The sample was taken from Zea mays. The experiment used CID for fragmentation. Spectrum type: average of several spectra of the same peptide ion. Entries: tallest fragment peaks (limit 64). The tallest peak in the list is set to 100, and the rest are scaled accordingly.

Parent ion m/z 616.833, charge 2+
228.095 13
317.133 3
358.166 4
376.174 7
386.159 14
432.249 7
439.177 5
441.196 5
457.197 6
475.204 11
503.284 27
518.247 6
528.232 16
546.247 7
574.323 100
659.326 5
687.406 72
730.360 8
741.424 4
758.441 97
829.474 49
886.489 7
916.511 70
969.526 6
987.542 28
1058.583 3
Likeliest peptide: SSAASAAIAASAVR
Reliability: 99%
Lower-ranked matches: none found
Elemental formula: C50H89N17O19
Identified fragments:
432.249: y4
503.284: y5
574.323: y6
687.406: y7
758.441: y8
829.474: y9
916.511: y10
987.542: y11
1058.583: y12
475.204: b6
546.247: b7
659.326: b8
730.360: b9
741.424: y8-NH3
969.526: y11-H2O
228.095: b3-H2O
386.159: b5-H2O
457.197: b6-H2O
528.232: b7-H2O
518.247: a7